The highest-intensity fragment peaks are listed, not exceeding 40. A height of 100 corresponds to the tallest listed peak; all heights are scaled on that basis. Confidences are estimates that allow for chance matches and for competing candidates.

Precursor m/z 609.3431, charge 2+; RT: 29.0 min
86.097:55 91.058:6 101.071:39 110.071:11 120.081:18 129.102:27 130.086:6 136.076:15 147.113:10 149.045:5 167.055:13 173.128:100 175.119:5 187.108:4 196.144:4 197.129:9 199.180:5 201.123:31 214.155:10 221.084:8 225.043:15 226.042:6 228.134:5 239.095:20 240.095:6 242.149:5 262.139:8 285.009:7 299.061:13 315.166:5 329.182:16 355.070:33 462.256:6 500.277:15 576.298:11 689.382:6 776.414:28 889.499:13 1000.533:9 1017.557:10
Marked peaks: 147.113 y1, 262.139 y2, 462.256 y4, 576.298 y5, 689.382 y6, 776.414 y7, 889.499 y8, 1017.557 y9, 201.123 b2, 329.182 b3, 129.102 y1-H2O, 130.086 y1-NH3, 1000.533 y9-NH3, 500.277 y9-H2O²⁺, 173.128 a2, 214.155 internal-QI-CO, 228.134 internal-VQ, 242.149 internal-QI, 315.166 internal-SLN, 86.097 imm L/I, 101.071 imm Q
Leading candidate: TVQISLNSIDK
Est. probability: 99%
Elemental formula: C52H92N14O19
Monoisotopic mass: 1216.6663 Da
Matched intensity: 67%
Backbone bonds with an ion: 8 of 10
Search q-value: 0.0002
Source protein: HPr domain-containing protein (RIL182_03044, C7GD46)
Location: 3-13
Order not fixed by the main ion series: T1-V2, S8-I9

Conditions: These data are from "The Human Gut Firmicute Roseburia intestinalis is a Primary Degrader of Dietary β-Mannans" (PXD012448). Taxon: Roseburia intestinalis L1-82. Conditions of this sample: strain: L1-82; genome: PRJNA30005; medium: YCFA with 0.5% acetylated galactoglucomannan; time: mid-exponential phase. Proteolysis: trypsin. MS2 spectra: HCD, acquired on Q Exactive.